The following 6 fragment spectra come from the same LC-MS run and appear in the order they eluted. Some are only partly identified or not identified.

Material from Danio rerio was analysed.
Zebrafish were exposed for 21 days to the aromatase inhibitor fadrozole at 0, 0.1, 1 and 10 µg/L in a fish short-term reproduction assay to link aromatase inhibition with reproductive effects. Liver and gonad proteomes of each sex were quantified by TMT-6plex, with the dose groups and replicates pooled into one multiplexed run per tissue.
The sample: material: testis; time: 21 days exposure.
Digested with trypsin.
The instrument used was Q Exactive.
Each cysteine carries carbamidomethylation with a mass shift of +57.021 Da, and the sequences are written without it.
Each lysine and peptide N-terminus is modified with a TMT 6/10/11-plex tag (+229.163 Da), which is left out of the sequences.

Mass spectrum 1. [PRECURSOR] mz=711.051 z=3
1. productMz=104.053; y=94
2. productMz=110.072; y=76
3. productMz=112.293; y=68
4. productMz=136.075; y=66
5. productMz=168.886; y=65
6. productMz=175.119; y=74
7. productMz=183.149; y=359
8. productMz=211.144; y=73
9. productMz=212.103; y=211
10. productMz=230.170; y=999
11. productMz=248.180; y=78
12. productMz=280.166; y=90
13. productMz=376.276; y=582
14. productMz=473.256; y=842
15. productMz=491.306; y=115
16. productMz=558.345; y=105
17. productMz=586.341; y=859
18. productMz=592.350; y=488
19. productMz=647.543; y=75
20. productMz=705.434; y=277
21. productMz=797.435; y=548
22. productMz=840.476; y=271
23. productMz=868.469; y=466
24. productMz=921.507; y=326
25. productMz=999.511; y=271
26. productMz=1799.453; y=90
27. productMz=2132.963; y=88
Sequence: QDLPNAMPISELTDK picked at isotope +1 (secure)
Modified residues: only the fixed ones
Formula: C87[13C]8H158N20[15N]2O30S
Share of listed intensity explained: 90%
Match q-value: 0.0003
Measured neutral mass: 2130.131 Da (M+1 peak)
Peak assignments:
1. productMz=104.053; y=94; ion=imm M
2. productMz=110.072; y=76; ion=unassigned
3. productMz=112.293; y=68; ion=unassigned
4. productMz=136.075; y=66; ion=unassigned
5. productMz=168.886; y=65; ion=unassigned
6. productMz=175.119; y=74; ion=unassigned
7. productMz=183.149; y=359; ion=LP-CO internal
8. productMz=211.144; y=73; ion=LP internal
9. productMz=212.103; y=211; ion=PN internal
10. productMz=230.170; y=999; ion=tag ion
11. productMz=248.180; y=78; ion=unassigned
12. productMz=280.166; y=90; ion=unassigned
13. productMz=376.276; y=582; ion=y(1)
14. productMz=473.256; y=842; ion=b(2)
15. productMz=491.306; y=115; ion=y(2)
16. productMz=558.345; y=105; ion=a(3)
17. productMz=586.341; y=859; ion=b(3)
18. productMz=592.350; y=488; ion=y(3)
19. productMz=647.543; y=75; ion=unassigned
20. productMz=705.434; y=277; ion=y(4)
21. productMz=797.435; y=548; ion=b(5)
22. productMz=840.476; y=271; ion=a(6)
23. productMz=868.469; y=466; ion=b(6)
24. productMz=921.507; y=326; ion=y(6)
25. productMz=999.511; y=271; ion=b(7)
26. productMz=1799.453; y=90; ion=unassigned
27. productMz=2132.963; y=88; ion=unassigned

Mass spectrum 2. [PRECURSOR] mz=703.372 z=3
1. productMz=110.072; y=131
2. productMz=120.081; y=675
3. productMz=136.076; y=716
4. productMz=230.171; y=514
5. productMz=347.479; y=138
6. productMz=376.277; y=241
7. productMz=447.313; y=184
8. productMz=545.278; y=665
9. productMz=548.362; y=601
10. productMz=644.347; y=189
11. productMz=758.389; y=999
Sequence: DAEVNFYLNTYTAK picked at isotope +1 (probable)
Modified residues: only the fixed ones
Formula: C91[13C]8H149N19[15N]2O29
Share of listed intensity explained: 95%
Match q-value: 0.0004
Measured neutral mass: 2107.094 Da (M+1 peak)
Peak assignments:
1. productMz=110.072; y=131; ion=unassigned
2. productMz=120.081; y=675; ion=imm F
3. productMz=136.076; y=716; ion=imm Y
4. productMz=230.171; y=514; ion=tag ion
5. productMz=347.479; y=138; ion=unassigned
6. productMz=376.277; y=241; ion=y(1)
7. productMz=447.313; y=184; ion=y(2)
8. productMz=545.278; y=665; ion=b(3)
9. productMz=548.362; y=601; ion=y(3)
10. productMz=644.347; y=189; ion=b(4)
11. productMz=758.389; y=999; ion=b(5)

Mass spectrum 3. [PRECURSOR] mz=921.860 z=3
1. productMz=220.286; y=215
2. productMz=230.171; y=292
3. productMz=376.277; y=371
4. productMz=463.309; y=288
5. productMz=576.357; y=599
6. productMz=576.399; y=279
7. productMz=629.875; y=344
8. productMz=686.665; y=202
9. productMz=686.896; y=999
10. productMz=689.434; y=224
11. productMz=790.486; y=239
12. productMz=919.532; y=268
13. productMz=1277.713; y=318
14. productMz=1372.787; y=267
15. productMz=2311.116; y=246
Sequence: KLELSDNNISGTLETLAEK picked at isotope +1 (probable)
Modified residues: only the fixed ones
Formula: C112[13C]12H211N26[15N]3O40
Share of listed intensity explained: 77%
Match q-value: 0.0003
Measured neutral mass: 2762.558 Da (M+1 peak)
Peak assignments:
1. productMz=220.286; y=215; ion=unassigned
2. productMz=230.171; y=292; ion=tag ion
3. productMz=376.277; y=371; ion=y(1)
4. productMz=463.309; y=288; ion=b(4)-NH3²⁺
5. productMz=576.357; y=599; ion=y(3)
6. productMz=576.399; y=279; ion=unassigned
7. productMz=629.875; y=344; ion=b(7)²⁺
8. productMz=686.665; y=202; ion=unassigned
9. productMz=686.896; y=999; ion=b(8)²⁺
10. productMz=689.434; y=224; ion=unassigned
11. productMz=790.486; y=239; ion=y(5)
12. productMz=919.532; y=268; ion=y(6)
13. productMz=1277.713; y=318; ion=y(10)
14. productMz=1372.787; y=267; ion=b(8)
15. productMz=2311.116; y=246; ion=unassigned

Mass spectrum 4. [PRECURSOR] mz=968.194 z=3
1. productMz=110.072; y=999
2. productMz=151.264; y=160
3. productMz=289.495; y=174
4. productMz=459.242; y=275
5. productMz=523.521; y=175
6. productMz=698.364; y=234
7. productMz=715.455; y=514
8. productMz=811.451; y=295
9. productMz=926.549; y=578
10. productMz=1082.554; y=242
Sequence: NDPAALMASLHLMPSPVPNPEIK picked at isotope +2 (uncertain)
Measured neutral mass: 2901.560 Da (M+2 peak)
Peak assignments:
1. productMz=110.072; y=999; ion=imm H
2. productMz=151.264; y=160; ion=unassigned
3. productMz=289.495; y=174; ion=unassigned
4. productMz=459.242; y=275; ion=b(2)
5. productMz=523.521; y=175; ion=unassigned
6. productMz=698.364; y=234; ion=b(5)
7. productMz=715.455; y=514; ion=y(4)
8. productMz=811.451; y=295; ion=b(6)
9. productMz=926.549; y=578; ion=y(6)
10. productMz=1082.554; y=242; ion=b(9)-H2O

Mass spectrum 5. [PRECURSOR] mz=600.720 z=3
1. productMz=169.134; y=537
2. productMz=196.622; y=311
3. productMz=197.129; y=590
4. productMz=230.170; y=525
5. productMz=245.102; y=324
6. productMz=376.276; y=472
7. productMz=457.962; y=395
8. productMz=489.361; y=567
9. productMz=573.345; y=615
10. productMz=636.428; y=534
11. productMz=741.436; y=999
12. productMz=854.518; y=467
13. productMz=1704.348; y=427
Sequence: ELTPALPVLFIK picked at isotope +1 (secure)
Modified residues: only the fixed ones
Formula: C82[13C]8H149N15[15N]2O20
Share of listed intensity explained: 78%
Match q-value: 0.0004
Measured neutral mass: 1799.138 Da (M+1 peak)
Peak assignments:
1. productMz=169.134; y=537; ion=PV-CO internal
2. productMz=196.622; y=311; ion=unassigned
3. productMz=197.129; y=590; ion=PV internal
4. productMz=230.170; y=525; ion=tag ion
5. productMz=245.102; y=324; ion=unassigned
6. productMz=376.276; y=472; ion=y(1)
7. productMz=457.962; y=395; ion=unassigned
8. productMz=489.361; y=567; ion=y(2)
9. productMz=573.345; y=615; ion=b(3)
10. productMz=636.428; y=534; ion=y(3)
11. productMz=741.436; y=999; ion=b(5)
12. productMz=854.518; y=467; ion=b(6)
13. productMz=1704.348; y=427; ion=unassigned

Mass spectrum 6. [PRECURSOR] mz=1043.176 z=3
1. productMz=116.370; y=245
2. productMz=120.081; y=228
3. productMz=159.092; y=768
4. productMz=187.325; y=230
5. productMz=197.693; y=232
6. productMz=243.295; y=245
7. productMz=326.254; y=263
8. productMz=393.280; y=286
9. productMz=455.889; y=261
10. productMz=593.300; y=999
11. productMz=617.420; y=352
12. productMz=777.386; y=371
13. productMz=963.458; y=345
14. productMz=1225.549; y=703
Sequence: MTMPSWFDLMGLSPESPEDEAGIK picked at isotope +1 (uncertain)
Measured neutral mass: 3126.506 Da (M+1 peak)
Peak assignments:
1. productMz=116.370; y=245; ion=unassigned
2. productMz=120.081; y=228; ion=imm F
3. productMz=159.092; y=768; ion=imm W
4. productMz=187.325; y=230; ion=unassigned
5. productMz=197.693; y=232; ion=unassigned
6. productMz=243.295; y=245; ion=unassigned
7. productMz=326.254; y=263; ion=unassigned
8. productMz=393.280; y=286; ion=unassigned
9. productMz=455.889; y=261; ion=unassigned
10. productMz=593.300; y=999; ion=b(3)
11. productMz=617.420; y=352; ion=y(4)
12. productMz=777.386; y=371; ion=b(5)
13. productMz=963.458; y=345; ion=b(6)
14. productMz=1225.549; y=703; ion=unassigned